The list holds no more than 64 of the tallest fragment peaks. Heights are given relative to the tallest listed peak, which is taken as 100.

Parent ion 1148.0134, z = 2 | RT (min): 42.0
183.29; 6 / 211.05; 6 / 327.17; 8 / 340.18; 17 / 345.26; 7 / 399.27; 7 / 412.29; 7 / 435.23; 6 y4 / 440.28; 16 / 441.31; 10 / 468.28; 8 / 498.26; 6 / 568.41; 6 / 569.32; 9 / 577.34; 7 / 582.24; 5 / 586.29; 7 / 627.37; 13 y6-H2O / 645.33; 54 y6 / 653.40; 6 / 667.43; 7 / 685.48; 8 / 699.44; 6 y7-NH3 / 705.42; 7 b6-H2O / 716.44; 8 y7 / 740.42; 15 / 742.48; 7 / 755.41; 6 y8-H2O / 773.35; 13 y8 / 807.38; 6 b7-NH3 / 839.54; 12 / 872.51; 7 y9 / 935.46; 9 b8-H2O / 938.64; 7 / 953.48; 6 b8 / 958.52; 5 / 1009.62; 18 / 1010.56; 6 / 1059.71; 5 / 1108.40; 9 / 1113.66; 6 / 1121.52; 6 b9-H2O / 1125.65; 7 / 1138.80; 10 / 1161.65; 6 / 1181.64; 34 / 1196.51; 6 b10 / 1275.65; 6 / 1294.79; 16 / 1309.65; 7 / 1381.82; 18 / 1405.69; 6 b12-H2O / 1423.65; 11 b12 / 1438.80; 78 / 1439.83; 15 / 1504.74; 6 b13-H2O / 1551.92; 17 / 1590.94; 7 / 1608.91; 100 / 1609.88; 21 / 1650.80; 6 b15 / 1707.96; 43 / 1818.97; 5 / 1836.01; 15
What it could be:
1) NYDGSWTEWGNLVGAPIETGE (prob. 0.90)
Calculated mass: 2294.0128 Da
Neutral mass: 2294.012 Da
Stretches of unproven order: N1-E8, W9-G10, N11-L12, P16-I17, E18-E21

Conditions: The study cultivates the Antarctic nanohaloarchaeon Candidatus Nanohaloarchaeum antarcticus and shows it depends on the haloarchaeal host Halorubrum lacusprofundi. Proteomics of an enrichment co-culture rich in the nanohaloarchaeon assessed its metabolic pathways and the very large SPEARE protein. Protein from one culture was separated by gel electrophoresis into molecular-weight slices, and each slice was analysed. Sample details: run type: fraction series; organism: Candidatus Nanohaloarchaeum antarcticus with Halorubrum lacusprofundi (enrichment co-culture); material: cells (whole cell protein extract); extract: SDS-PAGE gel slice, in-gel trypsin digest; fraction: gel slice 52-95 kDa. The digest was prepared with trypsin. Instrument used: Orbitrap Fusion Lumos. Expect fragment mass errors of up to 0.5 m/z.